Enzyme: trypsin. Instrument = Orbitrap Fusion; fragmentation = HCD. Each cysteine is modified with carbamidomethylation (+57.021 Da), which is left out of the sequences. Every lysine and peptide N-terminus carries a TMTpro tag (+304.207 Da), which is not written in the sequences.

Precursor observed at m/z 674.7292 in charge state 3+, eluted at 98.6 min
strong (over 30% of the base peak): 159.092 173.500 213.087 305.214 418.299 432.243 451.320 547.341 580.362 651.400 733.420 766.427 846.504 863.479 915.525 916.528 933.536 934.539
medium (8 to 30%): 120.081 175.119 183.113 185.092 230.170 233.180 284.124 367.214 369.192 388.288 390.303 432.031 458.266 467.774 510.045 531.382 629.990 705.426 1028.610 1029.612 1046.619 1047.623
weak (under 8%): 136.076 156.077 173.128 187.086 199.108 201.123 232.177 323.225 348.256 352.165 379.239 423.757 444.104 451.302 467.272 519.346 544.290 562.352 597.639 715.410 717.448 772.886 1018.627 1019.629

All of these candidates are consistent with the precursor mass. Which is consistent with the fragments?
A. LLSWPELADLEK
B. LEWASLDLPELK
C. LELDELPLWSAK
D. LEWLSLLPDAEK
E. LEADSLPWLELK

Candidate D, LEWLSLLPDAEK. Compare the matched b and y ions: 4 for A, 5 for B, 3 for C, 12 for D and 4 for E.

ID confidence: 99%
Peak annotations: 547.341 = b2, 451.320 = y1, 733.420 = b3, 916.528 = b5-H2O+i, 863.479 = y5, 915.525 = b5-H2O, 651.400 = y3, 213.087 = internal PD, 418.299 = b1, 933.536 = b5, 305.214 = cleaved tag, 580.362 = y2, 432.243 = y5²⁺, 159.092 = immonium W, 766.427 = y4, 846.504 = b4, 284.124 = internal PDA, 185.092 = internal PD-CO, 390.303 = a1, 183.113 = internal LS-H2O, 705.426 = a3, 1028.610 = b6-H2O, 1046.619 = b6, 562.352 = y2-H2O, 715.410 = b3-H2O, 173.128 = internal LS-CO, 519.346 = a2, 1019.629 = a6+i, 201.123 = internal LS, 1018.627 = a6